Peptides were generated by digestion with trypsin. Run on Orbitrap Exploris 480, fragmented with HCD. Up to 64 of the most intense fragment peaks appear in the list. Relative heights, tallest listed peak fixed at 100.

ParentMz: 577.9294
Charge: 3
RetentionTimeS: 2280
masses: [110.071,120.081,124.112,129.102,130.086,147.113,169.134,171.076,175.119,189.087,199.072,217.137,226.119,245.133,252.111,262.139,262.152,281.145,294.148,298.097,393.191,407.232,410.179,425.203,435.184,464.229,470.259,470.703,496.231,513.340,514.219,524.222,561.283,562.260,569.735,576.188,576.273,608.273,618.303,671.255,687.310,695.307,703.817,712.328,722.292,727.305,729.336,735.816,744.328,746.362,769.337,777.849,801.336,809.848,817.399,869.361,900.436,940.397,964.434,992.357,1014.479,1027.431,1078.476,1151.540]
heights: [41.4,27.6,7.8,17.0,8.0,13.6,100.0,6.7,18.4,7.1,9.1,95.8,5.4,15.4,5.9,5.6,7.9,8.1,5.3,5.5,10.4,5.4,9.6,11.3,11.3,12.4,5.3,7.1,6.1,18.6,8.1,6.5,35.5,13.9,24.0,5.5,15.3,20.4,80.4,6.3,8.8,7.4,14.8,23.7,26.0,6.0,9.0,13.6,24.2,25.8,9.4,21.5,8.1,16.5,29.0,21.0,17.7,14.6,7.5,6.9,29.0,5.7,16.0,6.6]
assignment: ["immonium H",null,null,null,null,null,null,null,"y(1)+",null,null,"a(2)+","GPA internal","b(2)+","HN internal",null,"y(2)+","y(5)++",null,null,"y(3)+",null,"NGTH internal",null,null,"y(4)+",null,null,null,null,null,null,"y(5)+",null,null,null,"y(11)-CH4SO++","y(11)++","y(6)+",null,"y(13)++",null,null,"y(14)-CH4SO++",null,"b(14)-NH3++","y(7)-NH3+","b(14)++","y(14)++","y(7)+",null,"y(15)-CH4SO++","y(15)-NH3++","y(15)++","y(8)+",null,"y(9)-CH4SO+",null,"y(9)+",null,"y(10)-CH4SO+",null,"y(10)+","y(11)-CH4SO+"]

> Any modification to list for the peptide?
Yes. To report: oxidation on M8.

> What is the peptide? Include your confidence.
IMNGTHNM(+15.99)AQGPAMSR
Match probability: 99%

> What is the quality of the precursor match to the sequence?
The computed m/z is 577.9290; the error is therefore +0.7 ppm.

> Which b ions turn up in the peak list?
b2 and b14.